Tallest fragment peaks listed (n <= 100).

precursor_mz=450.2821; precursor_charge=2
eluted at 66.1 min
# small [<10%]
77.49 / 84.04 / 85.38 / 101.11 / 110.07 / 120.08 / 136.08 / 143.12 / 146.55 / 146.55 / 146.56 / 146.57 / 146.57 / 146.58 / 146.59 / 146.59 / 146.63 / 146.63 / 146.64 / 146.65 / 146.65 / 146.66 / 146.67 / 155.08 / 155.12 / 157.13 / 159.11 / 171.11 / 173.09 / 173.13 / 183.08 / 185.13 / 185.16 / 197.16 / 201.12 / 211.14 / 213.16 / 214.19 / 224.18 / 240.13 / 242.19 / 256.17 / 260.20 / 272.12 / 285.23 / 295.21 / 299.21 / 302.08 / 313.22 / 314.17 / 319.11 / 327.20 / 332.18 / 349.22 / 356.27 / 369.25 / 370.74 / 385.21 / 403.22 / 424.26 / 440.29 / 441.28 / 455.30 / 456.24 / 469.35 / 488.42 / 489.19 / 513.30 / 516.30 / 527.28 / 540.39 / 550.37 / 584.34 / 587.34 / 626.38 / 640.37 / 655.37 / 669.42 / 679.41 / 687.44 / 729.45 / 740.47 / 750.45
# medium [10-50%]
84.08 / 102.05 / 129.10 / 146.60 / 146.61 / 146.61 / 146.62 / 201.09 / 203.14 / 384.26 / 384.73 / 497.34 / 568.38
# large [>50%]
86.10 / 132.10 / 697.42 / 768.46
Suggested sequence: KLAALAEAL [very strong, 99%]
Theoretical neutral mass: 898.5488 Da
Precursor mass error: +1.0 ppm
Cleavages seen: 7 of 8
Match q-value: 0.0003
Taxon: Homo sapiens
Neutral mass: 898.550 Da
Order not shown by the fragments: K1-L2
Identified fragments:
- 132.10: y1+
- 203.14: y2+
- 332.18: y3+
- 403.22: y4+
- 516.30: y5+
- 587.34: y6+
- 242.19: b2+
- 313.22: b3+
- 384.26: b4+
- 497.34: b5+
- 568.38: b6+
- 697.42: b7+
- 349.22: b7++
- 768.46: b8+
- 384.73: b8++
- 185.13: y2-H2O+
- 314.17: y3-H2O+
- 385.21: y4-H2O+
- 640.37: y7-H2O+
- 224.18: b2-H2O+
- 295.21: b3-H2O+
- 550.37: b6-H2O+
- 679.41: b7-H2O+
- 750.45: b8-H2O+
- 101.11: a1+
- 214.19: a2+
- 285.23: a3+
- 356.27: a4+
- 469.35: a5+
- 540.39: a6+
- 740.47: a8+
- 441.28: precursor-H2O++
- 173.09: internal AE-CO
- 183.08: internal AE-H2O
- 201.09: internal AE
- 256.17: internal LAA
- 272.12: internal AEA
- 327.20: internal AALA
- 369.25: internal LAAL
- 84.04: imm E-H2O
- 84.08: imm K-NH3
- 86.10: imm L/I
- 102.05: imm E

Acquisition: organism=Homo sapiens. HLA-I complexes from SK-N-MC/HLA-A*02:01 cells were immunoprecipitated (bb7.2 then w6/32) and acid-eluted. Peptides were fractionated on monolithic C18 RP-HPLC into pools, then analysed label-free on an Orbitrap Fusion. Recorded for this sample: run type: fraction series; strain: SK-N-MC expressing HLA-A*02:01; material: cells; health: Ewing sarcoma; treatment: interferon gamma; dose: 100 IU/mL; time: 24 h; extract: HLA class I peptides (bb7.2 immunoprecipitation); fraction: 3. Prep note: protease digestion skipped. Fragmentation: HCD; instrument: Orbitrap Fusion.